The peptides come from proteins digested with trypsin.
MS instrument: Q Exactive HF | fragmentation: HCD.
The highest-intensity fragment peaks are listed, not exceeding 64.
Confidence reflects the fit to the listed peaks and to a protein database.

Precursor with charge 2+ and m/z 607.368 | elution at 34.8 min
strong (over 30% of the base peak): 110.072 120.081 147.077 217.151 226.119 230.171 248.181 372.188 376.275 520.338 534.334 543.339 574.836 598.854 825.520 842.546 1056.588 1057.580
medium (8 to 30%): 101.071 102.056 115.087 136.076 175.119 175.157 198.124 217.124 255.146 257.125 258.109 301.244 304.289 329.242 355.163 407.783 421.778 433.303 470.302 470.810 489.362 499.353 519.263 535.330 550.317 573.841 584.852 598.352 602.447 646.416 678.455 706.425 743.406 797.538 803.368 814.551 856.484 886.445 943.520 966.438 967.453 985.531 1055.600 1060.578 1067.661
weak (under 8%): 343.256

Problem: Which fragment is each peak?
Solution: {"147.077": "y1 +Q", "372.188": "y3 +PQ", "519.263": "y4 +F", "343.256": "b1 +(tmt)-I", "499.353": "b2 +R", "842.546": "b5 +PVF", "421.778": "b5++", "470.302": "b6++ +P", "1067.661": "b7 +Q", "534.334": "b7++", "257.125": "y2-H2O", "258.109": "y2-NH3", "355.163": "y3-NH3", "678.455": "b4-NH3", "825.520": "b5-NH3", "814.551": "a5", "598.854": "parent-NH3++", "101.071": "immonium Q", "120.081": "immonium F", "230.171": "intact tag"}

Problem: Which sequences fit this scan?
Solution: (tmt)-IRPVFPQQ (confidence 0.98)

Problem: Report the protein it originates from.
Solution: Fibrinogen beta chain (Fgb, P14480), residues 472 to 479.

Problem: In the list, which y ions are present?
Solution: y1, y3 and y4.

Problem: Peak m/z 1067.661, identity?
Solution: The peak at m/z 1067.661 is assigned to b7, which represents the first 7 residues (IRPVFPQ), charge 1+.